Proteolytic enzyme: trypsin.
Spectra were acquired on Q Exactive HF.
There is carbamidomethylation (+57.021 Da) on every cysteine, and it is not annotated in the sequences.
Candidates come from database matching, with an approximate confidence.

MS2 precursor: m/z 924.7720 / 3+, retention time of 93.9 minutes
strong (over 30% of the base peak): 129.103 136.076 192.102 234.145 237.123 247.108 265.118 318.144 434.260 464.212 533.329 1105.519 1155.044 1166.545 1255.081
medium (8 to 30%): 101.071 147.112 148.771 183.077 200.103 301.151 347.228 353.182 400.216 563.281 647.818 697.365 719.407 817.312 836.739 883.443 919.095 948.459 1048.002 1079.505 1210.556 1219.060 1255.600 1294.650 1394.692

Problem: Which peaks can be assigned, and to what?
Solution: 101.07 immonium Q, 129.10 y1-H2O, 136.08 immonium Y, 147.11 y1, 200.10 int(AQ), 234.15 y2, 237.12 a2, 247.11 b2-H2O, 265.12 b2, 301.15 int(TAQ), 318.14 b3-H2O, 347.23 y3, 400.22 int(TAQV), 434.26 y4, 464.21 b4, 533.33 y5, 563.28 b5, 647.82 y11++, 697.37 y12++, 719.41 y6, 836.74 y22+++, 883.44 y15++, 919.10 p-NH3+++, 1048.00 y18++, 1079.51 y9, 1105.52 y19++, 1155.04 y20++, 1166.55 y10, 1210.56 y21-NH3++, 1219.06 y21++, 1294.65 y11

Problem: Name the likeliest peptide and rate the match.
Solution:
1. YTAQVDAEEKEDVKSCAEWVSLSK | 0.99